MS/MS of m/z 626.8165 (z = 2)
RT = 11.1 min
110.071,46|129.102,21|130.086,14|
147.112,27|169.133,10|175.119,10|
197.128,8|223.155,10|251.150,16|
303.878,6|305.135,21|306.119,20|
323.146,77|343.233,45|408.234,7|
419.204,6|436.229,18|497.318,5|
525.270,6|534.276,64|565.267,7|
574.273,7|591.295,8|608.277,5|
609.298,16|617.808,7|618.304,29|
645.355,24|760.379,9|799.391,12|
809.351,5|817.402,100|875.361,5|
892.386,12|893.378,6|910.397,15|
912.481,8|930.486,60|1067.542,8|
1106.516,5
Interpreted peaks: 147.11 [y1 +K], 343.23 [y3 +PV], 645.36 [y7], 760.38 [y8 +D], 817.40 [y9 +G], 930.49 [y10 +L], 1067.54 [y11 +H], 534.28 [y11^2], 591.30 [y12^2 +N], 323.15 [b3 +ANH], 436.23 [b4 +L], 608.28 [b6 +GD], 809.35 [b9 +SGG], 910.40 [b10 +T], 1106.52 [b12 +PV], 129.10 [y1-H2O], 130.09 [y1-NH3], 799.39 [y9-H2O], 912.48 [y10-H2O], 525.27 [y11-H2O^2], 305.14 [b3-H2O], 306.12 [b3-NH3], 419.20 [b4-NH3], 892.39 [b10-H2O], 893.38 [b10-NH3], 408.23 [a4], 617.81 [precursor-H2O^2], 618.30 [precursor-NH3^2], 169.13 [int. PV-CO], 197.13 [int. PV], 223.16 [int. HL-CO], 251.15 [int. HL], 110.07 [H immonium]
ID: ANHLGDSGGTPVK
Assignment confidence: very high, 99%
PTMs: none
Theoretical neutral mass: 1251.6208 Da
Error: -1.8 ppm
Bonds covered: 9 of 12
Source protein: TBC1 domain family member 1 (TBC1D1, Q86TI0)
Protein positions: 643-655
Organism: Homo sapiens
Order not fixed by the main ion series: S7-G9, P11-V12

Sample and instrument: The sample originates from Homo sapiens. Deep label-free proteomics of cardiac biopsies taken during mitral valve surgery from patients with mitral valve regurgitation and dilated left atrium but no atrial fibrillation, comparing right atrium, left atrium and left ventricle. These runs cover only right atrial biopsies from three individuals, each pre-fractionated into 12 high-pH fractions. Conditions of this sample: material: right atrium biopsy; clinical group: mitral valve regurgitation; fraction: 3. The protease used was trypsin. Spectra from Q Exactive, fragmentation method HCD.